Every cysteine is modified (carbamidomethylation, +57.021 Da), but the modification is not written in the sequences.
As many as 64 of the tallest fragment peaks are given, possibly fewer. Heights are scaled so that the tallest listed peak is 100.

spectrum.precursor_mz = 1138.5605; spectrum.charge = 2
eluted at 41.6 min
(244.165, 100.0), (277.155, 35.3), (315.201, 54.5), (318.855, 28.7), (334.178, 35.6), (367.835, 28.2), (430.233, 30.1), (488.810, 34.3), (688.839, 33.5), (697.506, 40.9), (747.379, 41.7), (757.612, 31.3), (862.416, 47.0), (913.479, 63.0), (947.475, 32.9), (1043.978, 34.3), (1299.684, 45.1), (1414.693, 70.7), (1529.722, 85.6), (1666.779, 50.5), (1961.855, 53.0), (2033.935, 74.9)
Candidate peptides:
  IYGYLHDN[+0.9840]GETVELGALDAPK (prob. 0.85)
Mods: deamidation on N8 | Monoisotopic mass: 2275.1008 Da | Bonds covered: 9 of 20 | Protein: Ferritin (HMP0721_1703, E6MHZ8) | Position in protein: 56-76 | Measured neutral mass: 2275.106 Da | Residues the ladder does not order: I1-Y2, Y4-L5, G9-L17, P20-K21
Peak labels:
(244.165, 100.0) "y2", (277.155, 35.3) "b2", (315.201, 54.5) "y3", (318.855, 28.7) "unknown", (334.178, 35.6) "b3", (367.835, 28.2) "unknown", (430.233, 30.1) "y4", (488.810, 34.3) "unknown", (688.839, 33.5) "unknown", (697.506, 40.9) "unknown", (747.379, 41.7) "b6", (757.612, 31.3) "unknown", (862.416, 47.0) "b7", (913.479, 63.0) "unknown", (947.475, 32.9) "unknown", (1043.978, 34.3) "unknown", (1299.684, 45.1) "y13", (1414.693, 70.7) "y14", (1529.722, 85.6) "y15", (1666.779, 50.5) "y16", (1961.855, 53.0) "unknown", (2033.935, 74.9) "unknown"

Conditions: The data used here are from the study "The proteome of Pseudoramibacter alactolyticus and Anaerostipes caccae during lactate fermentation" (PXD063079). Species in the dataset: Anaerostipes caccae and Pseudoramibacter alactolyticus. The digest was prepared with trypsin. MS2 spectra: HCD, acquired on Q Exactive.